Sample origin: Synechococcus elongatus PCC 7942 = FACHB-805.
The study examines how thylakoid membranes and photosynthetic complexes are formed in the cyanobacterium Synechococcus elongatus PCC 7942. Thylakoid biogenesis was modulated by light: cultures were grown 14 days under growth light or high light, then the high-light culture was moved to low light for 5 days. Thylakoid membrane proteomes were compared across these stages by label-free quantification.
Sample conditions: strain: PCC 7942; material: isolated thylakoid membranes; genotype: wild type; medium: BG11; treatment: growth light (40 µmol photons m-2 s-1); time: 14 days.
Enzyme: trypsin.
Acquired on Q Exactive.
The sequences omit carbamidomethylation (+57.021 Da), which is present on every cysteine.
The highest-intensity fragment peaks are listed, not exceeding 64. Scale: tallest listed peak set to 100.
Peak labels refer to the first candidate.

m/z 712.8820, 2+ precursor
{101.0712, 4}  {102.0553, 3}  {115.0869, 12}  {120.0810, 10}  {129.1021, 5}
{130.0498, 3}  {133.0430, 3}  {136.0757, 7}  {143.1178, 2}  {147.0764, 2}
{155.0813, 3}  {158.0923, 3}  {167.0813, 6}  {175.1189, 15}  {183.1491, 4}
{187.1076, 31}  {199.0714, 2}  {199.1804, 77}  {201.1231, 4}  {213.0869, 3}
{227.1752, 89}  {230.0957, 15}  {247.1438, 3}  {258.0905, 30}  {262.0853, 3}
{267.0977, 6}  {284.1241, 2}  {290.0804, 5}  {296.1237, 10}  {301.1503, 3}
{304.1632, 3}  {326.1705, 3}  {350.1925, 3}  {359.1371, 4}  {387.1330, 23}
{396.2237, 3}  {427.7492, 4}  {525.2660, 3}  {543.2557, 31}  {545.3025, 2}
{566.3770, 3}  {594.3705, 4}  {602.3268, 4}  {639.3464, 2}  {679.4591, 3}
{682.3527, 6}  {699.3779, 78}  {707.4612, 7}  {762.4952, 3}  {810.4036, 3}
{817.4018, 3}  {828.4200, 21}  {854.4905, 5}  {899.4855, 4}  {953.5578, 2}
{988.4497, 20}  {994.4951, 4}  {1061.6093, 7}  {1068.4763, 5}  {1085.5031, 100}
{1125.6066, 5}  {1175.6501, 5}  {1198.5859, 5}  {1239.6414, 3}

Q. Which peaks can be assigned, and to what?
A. 101.07 = Q immonium, 102.06 = E immonium, 133.04 = C(cam) immonium, 155.08 = int PG, 158.09 = y1-NH3, 175.12 = y1, 199.18 = a2, 227.18 = b2, 230.10 = int PC-CO, 258.09 = int PC, 262.09 = int CE-CO, 284.12 = int EPG, 290.08 = int CE, 304.16 = y2, 350.19 = y6++, 387.13 = int PCE, 396.22 = int PGLQ, 525.27 = int PGLQE, 543.26 = y9++, 545.30 = y4, 602.33 = y5, 682.35 = y6-NH3, 699.38 = y6, 810.40 = y7-H2O, 828.42 = y7, 988.45 = y8, 1068.48 = y9-NH3, 1085.50 = y9, 1198.59 = y10

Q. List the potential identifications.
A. ILIPCEPGLQER - firm

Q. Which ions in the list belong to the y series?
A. y1, y2, y4, y5, y6, y7, y8, y9 and y10.

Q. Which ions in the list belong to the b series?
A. b2.